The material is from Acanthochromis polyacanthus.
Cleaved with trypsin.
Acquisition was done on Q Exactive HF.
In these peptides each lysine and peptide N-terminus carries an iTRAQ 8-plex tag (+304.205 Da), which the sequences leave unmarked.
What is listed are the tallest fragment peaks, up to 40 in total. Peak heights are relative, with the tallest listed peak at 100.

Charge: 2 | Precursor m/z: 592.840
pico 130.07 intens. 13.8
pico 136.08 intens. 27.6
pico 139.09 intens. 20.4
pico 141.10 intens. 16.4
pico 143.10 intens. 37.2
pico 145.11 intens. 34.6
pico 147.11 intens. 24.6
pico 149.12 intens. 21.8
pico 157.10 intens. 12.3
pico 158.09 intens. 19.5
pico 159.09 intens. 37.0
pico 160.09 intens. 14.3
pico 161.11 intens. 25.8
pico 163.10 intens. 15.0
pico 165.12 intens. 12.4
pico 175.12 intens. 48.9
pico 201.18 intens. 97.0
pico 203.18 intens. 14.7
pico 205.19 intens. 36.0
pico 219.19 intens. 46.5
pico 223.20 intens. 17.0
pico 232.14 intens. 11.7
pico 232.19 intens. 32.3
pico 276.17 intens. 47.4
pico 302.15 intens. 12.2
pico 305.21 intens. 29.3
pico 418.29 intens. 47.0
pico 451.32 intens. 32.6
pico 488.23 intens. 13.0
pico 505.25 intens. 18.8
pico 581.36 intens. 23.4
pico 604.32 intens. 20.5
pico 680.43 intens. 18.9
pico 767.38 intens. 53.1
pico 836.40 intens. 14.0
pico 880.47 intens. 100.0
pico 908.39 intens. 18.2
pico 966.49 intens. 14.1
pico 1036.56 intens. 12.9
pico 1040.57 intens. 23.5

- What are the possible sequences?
  1. LYVWSGR: 99%

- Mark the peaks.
  immonium Y	136.08
y1-NH3	158.09
immonium W	159.09
y1	175.12
y2	232.14
y3-NH3	302.15
tag ion	305.21
b1	418.29
y4-NH3	488.23
y4	505.25
b2	581.36
y5	604.32
b3	680.43
y6	767.38

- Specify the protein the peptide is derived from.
  Host cell factor 1 (A0A3Q1FNH3), residues 335 to 341; it is shared, with other genes numbering 1.

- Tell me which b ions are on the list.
  b1, b2 and b3.

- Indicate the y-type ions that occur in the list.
  y1, y2, y4, y5 and y6.

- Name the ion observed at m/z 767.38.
  The peak at m/z 767.38 belongs to y6, i.e. the last 6 residues (YVWSGR), charge 1+.